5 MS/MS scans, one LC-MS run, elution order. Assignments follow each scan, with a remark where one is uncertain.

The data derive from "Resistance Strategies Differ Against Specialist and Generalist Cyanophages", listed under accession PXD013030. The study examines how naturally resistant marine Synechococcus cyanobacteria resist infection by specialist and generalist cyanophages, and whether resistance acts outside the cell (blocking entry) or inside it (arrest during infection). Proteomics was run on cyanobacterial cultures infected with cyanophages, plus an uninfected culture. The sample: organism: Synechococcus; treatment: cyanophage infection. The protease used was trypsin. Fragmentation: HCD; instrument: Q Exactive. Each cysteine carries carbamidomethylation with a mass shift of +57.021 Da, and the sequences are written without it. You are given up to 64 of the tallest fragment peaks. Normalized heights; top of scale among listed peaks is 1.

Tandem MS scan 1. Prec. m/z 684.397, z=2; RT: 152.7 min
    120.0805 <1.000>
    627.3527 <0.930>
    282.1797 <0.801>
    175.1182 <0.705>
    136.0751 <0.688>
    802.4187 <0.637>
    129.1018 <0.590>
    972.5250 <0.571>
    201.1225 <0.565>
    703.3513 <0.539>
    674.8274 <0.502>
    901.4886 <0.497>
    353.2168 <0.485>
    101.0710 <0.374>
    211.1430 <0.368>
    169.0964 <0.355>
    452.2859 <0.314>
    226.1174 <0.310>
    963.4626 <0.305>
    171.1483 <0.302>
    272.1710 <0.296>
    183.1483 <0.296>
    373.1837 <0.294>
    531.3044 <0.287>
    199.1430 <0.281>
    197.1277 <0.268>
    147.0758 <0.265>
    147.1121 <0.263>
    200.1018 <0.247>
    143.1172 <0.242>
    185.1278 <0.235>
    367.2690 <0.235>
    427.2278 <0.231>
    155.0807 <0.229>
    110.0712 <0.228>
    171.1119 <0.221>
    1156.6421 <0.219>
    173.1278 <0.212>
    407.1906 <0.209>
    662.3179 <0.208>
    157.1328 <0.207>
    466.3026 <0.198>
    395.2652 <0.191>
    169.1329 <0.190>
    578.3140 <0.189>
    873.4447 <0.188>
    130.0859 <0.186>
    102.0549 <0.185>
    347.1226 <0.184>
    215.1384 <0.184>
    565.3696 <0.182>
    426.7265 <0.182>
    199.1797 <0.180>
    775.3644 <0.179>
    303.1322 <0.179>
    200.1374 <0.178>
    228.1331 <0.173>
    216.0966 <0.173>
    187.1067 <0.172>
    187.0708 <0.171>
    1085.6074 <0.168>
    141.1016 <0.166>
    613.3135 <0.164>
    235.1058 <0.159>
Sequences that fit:
1. IPALAVVGDMKPR with an M+1 precursor, 0.99
Intensity explained: 39%; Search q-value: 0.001; Observed mass: 1366.779 Da (M+1 peak)
Fragment annotation:
    120.0805 <1.000> none
    627.3527 <0.930> y12++
    282.1797 <0.801> b3
    175.1182 <0.705> y1
    136.0751 <0.688> none
    802.4187 <0.637> y7
    129.1018 <0.590> none
    972.5250 <0.571> y9
    201.1225 <0.565> none
    703.3513 <0.539> y6
    674.8274 <0.502> none
    901.4886 <0.497> y8
    353.2168 <0.485> internal PALA
    101.0710 <0.374> none
    211.1430 <0.368> b2
    169.0964 <0.355> none
    452.2859 <0.314> internal PALAV
    226.1174 <0.310> none
    963.4626 <0.305> none
    171.1483 <0.302> none
    272.1710 <0.296> y2
    183.1483 <0.296> a2
    373.1837 <0.294> none
    531.3044 <0.287> y4
    199.1430 <0.281> none
    197.1277 <0.268> none
    147.0758 <0.265> none
    147.1121 <0.263> none
    200.1018 <0.247> none
    143.1172 <0.242> none
    185.1278 <0.235> none
    367.2690 <0.235> a4
    427.2278 <0.231> none
    155.0807 <0.229> none
    110.0712 <0.228> none
    171.1119 <0.221> none
    1156.6421 <0.219> y11
    173.1278 <0.212> none
    407.1906 <0.209> none
    662.3179 <0.208> none
    157.1328 <0.207> none
    466.3026 <0.198> b5
    395.2652 <0.191> b4
    169.1329 <0.190> none
    578.3140 <0.189> none
    873.4447 <0.188> none
    130.0859 <0.186> none
    102.0549 <0.185> none
    347.1226 <0.184> none
    215.1384 <0.184> none
    565.3696 <0.182> b6
    426.7265 <0.182> none
    199.1797 <0.180> none
    775.3644 <0.179> none
    303.1322 <0.179> none
    200.1374 <0.178> none
    228.1331 <0.173> none
    216.0966 <0.173> none
    187.1067 <0.172> none
    187.0708 <0.171> none
    1085.6074 <0.168> y10
    141.1016 <0.166> none
    613.3135 <0.164> none
    235.1058 <0.159> none

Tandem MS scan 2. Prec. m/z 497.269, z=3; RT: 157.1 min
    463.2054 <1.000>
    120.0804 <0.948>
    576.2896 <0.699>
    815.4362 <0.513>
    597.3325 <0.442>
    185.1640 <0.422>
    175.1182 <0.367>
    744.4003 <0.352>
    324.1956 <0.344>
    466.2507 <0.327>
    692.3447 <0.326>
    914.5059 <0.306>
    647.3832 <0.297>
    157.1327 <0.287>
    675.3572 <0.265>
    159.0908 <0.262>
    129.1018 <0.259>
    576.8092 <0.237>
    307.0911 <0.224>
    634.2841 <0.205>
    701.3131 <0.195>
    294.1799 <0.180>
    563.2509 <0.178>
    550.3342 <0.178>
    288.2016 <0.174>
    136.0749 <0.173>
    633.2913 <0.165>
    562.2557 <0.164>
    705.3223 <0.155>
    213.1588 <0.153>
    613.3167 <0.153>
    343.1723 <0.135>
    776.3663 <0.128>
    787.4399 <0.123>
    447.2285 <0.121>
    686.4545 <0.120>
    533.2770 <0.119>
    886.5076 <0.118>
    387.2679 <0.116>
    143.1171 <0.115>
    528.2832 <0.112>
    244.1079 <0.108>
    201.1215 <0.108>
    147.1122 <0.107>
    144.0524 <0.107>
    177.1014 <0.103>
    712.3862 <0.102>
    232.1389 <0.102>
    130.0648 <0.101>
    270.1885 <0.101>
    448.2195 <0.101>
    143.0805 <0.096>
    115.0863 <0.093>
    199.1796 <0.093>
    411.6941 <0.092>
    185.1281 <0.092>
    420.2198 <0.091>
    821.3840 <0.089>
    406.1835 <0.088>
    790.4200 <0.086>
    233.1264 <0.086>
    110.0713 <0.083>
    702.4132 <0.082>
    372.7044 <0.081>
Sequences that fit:
1. RLPSE(me)FAVLGCAR, 0.75
2. R(me)LPSEFAVLGCAR, 0.10
3. another sequence or form, 0.15
Same sequence; the site is what is uncertain.
Observed mass: 1488.785 Da
Fragment annotation, assuming the first:
    463.2054 <1.000> y4
    120.0804 <0.948> imm(F)
    576.2896 <0.699> y5
    815.4362 <0.513> b7
    597.3325 <0.442> b5
    185.1640 <0.422> none
    175.1182 <0.367> y1
    744.4003 <0.352> b6
    324.1956 <0.344> none
    466.2507 <0.327> none
    692.3447 <0.326> none
    914.5059 <0.306> b8
    647.3832 <0.297> none
    157.1327 <0.287> none
    675.3572 <0.265> y6
    159.0908 <0.262> none
    129.1018 <0.259> none
    576.8092 <0.237> none
    307.0911 <0.224> none
    634.2841 <0.205> none
    701.3131 <0.195> none
    294.1799 <0.180> none
    563.2509 <0.178> none
    550.3342 <0.178> none
    288.2016 <0.174> none
    136.0749 <0.173> none
    633.2913 <0.165> none
    562.2557 <0.164> none
    705.3223 <0.155> none
    213.1588 <0.153> none
    613.3167 <0.153> none
    343.1723 <0.135> none
    776.3663 <0.128> none
    787.4399 <0.123> a7
    447.2285 <0.121> none
    686.4545 <0.120> none
    533.2770 <0.119> none
    886.5076 <0.118> a8
    387.2679 <0.116> none
    143.1171 <0.115> none
    528.2832 <0.112> none
    244.1079 <0.108> none
    201.1215 <0.108> none
    147.1122 <0.107> none
    144.0524 <0.107> none
    177.1014 <0.103> none
    712.3862 <0.102> none
    232.1389 <0.102> none
    130.0648 <0.101> none
    270.1885 <0.101> b2
    448.2195 <0.101> none
    143.0805 <0.096> none
    115.0863 <0.093> none
    199.1796 <0.093> none
    411.6941 <0.092> none
    185.1281 <0.092> none
    420.2198 <0.091> none
    821.3840 <0.089> none
    406.1835 <0.088> y3
    790.4200 <0.086> none
    233.1264 <0.086> none
    110.0713 <0.083> none
    702.4132 <0.082> none
    372.7044 <0.081> b6++

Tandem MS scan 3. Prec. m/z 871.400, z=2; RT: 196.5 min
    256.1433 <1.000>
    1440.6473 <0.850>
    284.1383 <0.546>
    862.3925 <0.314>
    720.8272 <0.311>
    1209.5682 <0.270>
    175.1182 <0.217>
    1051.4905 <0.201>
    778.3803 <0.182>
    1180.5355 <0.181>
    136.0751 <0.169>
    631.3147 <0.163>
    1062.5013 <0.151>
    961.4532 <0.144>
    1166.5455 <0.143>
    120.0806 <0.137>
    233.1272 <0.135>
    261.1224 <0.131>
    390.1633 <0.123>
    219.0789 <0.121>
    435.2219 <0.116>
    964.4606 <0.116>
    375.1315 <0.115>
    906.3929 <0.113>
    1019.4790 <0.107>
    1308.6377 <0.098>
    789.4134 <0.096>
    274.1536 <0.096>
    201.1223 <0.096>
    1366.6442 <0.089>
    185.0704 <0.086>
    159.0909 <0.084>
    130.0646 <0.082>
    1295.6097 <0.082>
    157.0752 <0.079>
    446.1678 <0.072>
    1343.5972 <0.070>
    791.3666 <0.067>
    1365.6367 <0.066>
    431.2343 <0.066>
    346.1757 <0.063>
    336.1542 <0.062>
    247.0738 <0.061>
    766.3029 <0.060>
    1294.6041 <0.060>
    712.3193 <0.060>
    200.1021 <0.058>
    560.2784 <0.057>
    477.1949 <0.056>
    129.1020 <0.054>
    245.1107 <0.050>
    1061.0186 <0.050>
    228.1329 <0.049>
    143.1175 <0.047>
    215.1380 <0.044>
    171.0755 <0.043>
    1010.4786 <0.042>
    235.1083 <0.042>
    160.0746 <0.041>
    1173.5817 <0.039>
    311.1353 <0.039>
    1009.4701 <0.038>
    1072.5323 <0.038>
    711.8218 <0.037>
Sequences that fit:
1. DMQAQFLDNMELER with an M+2 precursor, 0.90
Intensity explained: 17%; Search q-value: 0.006; Observed mass: 1740.785 Da (M+2 peak)
Fragment annotation:
    256.1433 <1.000> none
    1440.6473 <0.850> none
    284.1383 <0.546> none
    862.3925 <0.314> none
    720.8272 <0.311> none
    1209.5682 <0.270> none
    175.1182 <0.217> y1
    1051.4905 <0.201> none
    778.3803 <0.182> none
    1180.5355 <0.181> none
    136.0751 <0.169> none
    631.3147 <0.163> none
    1062.5013 <0.151> none
    961.4532 <0.144> none
    1166.5455 <0.143> y9
    120.0806 <0.137> imm(F)
    233.1272 <0.135> none
    261.1224 <0.131> none
    390.1633 <0.123> none
    219.0789 <0.121> a2
    435.2219 <0.116> none
    964.4606 <0.116> none
    375.1315 <0.115> b3
    906.3929 <0.113> y7
    1019.4790 <0.107> y8
    1308.6377 <0.098> none
    789.4134 <0.096> none
    274.1536 <0.096> none
    201.1223 <0.096> none
    1366.6442 <0.089> y11 M+1
    185.0704 <0.086> none
    159.0909 <0.084> none
    130.0646 <0.082> none
    1295.6097 <0.082> y10 M+1
    157.0752 <0.079> none
    446.1678 <0.072> b4
    1343.5972 <0.070> none
    791.3666 <0.067> y6
    1365.6367 <0.066> y11
    431.2343 <0.066> none
    346.1757 <0.063> none
    336.1542 <0.062> none
    247.0738 <0.061> b2
    766.3029 <0.060> none
    1294.6041 <0.060> y10
    712.3193 <0.060> none
    200.1021 <0.058> none
    560.2784 <0.057> none
    477.1949 <0.056> none
    129.1020 <0.054> none
    245.1107 <0.050> none
    1061.0186 <0.050> none
    228.1329 <0.049> none
    143.1175 <0.047> none
    215.1380 <0.044> none
    171.0755 <0.043> none
    1010.4786 <0.042> none
    235.1083 <0.042> none
    160.0746 <0.041> none
    1173.5817 <0.039> none
    311.1353 <0.039> none
    1009.4701 <0.038> none
    1072.5323 <0.038> none
    711.8218 <0.037> none

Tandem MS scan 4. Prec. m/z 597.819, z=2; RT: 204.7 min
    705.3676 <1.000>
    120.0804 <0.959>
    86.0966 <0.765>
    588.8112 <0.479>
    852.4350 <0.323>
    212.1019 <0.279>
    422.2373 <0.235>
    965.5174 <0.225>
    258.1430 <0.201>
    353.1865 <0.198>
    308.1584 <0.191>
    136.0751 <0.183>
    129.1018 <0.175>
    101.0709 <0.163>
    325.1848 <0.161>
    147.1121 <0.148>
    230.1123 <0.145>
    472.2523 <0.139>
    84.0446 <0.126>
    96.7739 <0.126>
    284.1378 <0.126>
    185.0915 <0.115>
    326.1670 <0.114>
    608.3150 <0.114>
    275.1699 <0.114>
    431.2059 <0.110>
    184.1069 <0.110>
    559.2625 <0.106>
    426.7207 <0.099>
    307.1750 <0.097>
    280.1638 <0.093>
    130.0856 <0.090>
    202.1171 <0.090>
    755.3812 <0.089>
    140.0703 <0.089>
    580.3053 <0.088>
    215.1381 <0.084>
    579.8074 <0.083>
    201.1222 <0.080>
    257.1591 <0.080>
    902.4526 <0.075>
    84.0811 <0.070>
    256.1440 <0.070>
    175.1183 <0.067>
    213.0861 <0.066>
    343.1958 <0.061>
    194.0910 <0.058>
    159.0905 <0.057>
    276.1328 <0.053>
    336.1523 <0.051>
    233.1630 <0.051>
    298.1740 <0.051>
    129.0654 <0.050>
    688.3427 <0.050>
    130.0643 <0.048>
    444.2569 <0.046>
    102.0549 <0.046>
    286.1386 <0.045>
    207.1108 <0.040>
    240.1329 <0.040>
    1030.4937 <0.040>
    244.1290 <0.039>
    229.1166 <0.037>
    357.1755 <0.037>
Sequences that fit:
1. QTIFPWFQK, 0.99
Intensity explained: 79%; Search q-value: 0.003; Observed mass: 1193.623 Da
Fragment annotation:
    705.3676 <1.000> y5
    120.0804 <0.959> imm(F)
    86.0966 <0.765> imm(L/I)
    588.8112 <0.479> p-H2O++
    852.4350 <0.323> y6
    212.1019 <0.279> b2-H2O
    422.2373 <0.235> y3
    965.5174 <0.225> y7
    258.1430 <0.201> y2-NH3
    353.1865 <0.198> y5++
    308.1584 <0.191> none
    136.0751 <0.183> none
    129.1018 <0.175> y1-H2O
    101.0709 <0.163> a1
    325.1848 <0.161> b3-H2O
    147.1121 <0.148> y1
    230.1123 <0.145> b2
    472.2523 <0.139> b4-H2O
    84.0446 <0.126> imm(Q-NH3)
    96.7739 <0.126> none
    284.1378 <0.126> internal PW
    185.0915 <0.115> none
    326.1670 <0.114> b3-NH3
    608.3150 <0.114> y4
    275.1699 <0.114> y2
    431.2059 <0.110> internal FPW
    184.1069 <0.110> none
    559.2625 <0.106> internal PWFQ
    426.7207 <0.099> y6++
    307.1750 <0.097> none
    280.1638 <0.093> none
    130.0856 <0.090> y1-NH3
    202.1171 <0.090> a2
    755.3812 <0.089> b6-H2O
    140.0703 <0.089> none
    580.3053 <0.088> none
    215.1381 <0.084> internal TI
    579.8074 <0.083> none
    201.1222 <0.080> none
    257.1591 <0.080> y2-H2O
    902.4526 <0.075> b7-H2O
    84.0811 <0.070> imm(K-NH3)
    256.1440 <0.070> internal PW-CO
    175.1183 <0.067> none
    213.0861 <0.066> b2-NH3
    343.1958 <0.061> b3
    194.0910 <0.058> none
    159.0905 <0.057> imm(W)
    276.1328 <0.053> internal FQ
    336.1523 <0.051> none
    233.1630 <0.051> none
    298.1740 <0.051> none
    129.0654 <0.050> none
    688.3427 <0.050> y5-NH3
    130.0643 <0.048> none
    444.2569 <0.046> none
    102.0549 <0.046> none
    286.1386 <0.045> none
    207.1108 <0.040> none
    240.1329 <0.040> none
    1030.4937 <0.040> none
    244.1290 <0.039> none
    229.1166 <0.037> none
    357.1755 <0.037> none

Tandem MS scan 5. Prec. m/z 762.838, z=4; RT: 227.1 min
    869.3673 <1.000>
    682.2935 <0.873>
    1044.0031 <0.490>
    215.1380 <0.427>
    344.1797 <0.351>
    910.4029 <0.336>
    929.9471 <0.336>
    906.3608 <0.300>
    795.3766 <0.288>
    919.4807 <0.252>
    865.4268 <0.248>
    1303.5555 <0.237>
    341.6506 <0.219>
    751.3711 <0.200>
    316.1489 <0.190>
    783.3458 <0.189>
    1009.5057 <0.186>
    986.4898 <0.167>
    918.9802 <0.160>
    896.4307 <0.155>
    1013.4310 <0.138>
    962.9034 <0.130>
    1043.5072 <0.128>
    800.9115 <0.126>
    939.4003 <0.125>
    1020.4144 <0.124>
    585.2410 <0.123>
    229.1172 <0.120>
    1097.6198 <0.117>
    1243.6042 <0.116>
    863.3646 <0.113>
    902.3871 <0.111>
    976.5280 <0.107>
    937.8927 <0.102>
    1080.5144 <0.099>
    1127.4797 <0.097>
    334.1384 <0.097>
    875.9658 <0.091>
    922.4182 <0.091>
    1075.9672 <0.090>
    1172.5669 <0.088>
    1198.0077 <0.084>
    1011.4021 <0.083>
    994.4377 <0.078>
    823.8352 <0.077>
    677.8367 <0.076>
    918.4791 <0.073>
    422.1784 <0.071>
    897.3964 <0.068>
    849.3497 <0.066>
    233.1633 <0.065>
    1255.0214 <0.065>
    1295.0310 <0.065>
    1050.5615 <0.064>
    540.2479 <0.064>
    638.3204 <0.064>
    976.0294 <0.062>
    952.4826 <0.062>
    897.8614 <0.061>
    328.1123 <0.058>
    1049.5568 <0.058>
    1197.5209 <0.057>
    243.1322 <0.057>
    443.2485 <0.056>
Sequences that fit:
1. TIEVPDDQYILDAAEEQGIDLPYSCR and a calcium ion in place of two protons (+37.947 Da), position not fixed by the fragments, 0.90
Observed mass: 3047.323 Da
Fragment annotation:
    869.3673 <1.000> none
    682.2935 <0.873> y5
    1044.0031 <0.490> none
    215.1380 <0.427> b2
    344.1797 <0.351> b3
    910.4029 <0.336> y7
    929.9471 <0.336> none
    906.3608 <0.300> none
    795.3766 <0.288> y6
    919.4807 <0.252> none
    865.4268 <0.248> none
    1303.5555 <0.237> y22++
    341.6506 <0.219> y5++
    751.3711 <0.200> none
    316.1489 <0.190> none
    783.3458 <0.189> none
    1009.5057 <0.186> none
    986.4898 <0.167> none
    918.9802 <0.160> none
    896.4307 <0.155> none
    1013.4310 <0.138> none
    962.9034 <0.130> none
    1043.5072 <0.128> none
    800.9115 <0.126> none
    939.4003 <0.125> none
    1020.4144 <0.124> none
    585.2410 <0.123> y4
    229.1172 <0.120> none
    1097.6198 <0.117> none
    1243.6042 <0.116> none
    863.3646 <0.113> none
    902.3871 <0.111> none
    976.5280 <0.107> none
    937.8927 <0.102> y16++
    1080.5144 <0.099> y9
    1127.4797 <0.097> none
    334.1384 <0.097> none
    875.9658 <0.091> none
    922.4182 <0.091> none
    1075.9672 <0.090> y18++
    1172.5669 <0.088> none
    1198.0077 <0.084> none
    1011.4021 <0.083> none
    994.4377 <0.078> y17++
    823.8352 <0.077> y14++
    677.8367 <0.076> none
    918.4791 <0.073> none
    422.1784 <0.071> y3
    897.3964 <0.068> none
    849.3497 <0.066> none
    233.1633 <0.065> none
    1255.0214 <0.065> y21++
    1295.0310 <0.065> y22-NH3++
    1050.5615 <0.064> none
    540.2479 <0.064> none
    638.3204 <0.064> none
    976.0294 <0.062> none
    952.4826 <0.062> none
    897.8614 <0.061> none
    328.1123 <0.058> internal PDD
    1049.5568 <0.058> none
    1197.5209 <0.057> none
    243.1322 <0.057> none
    443.2485 <0.056> b4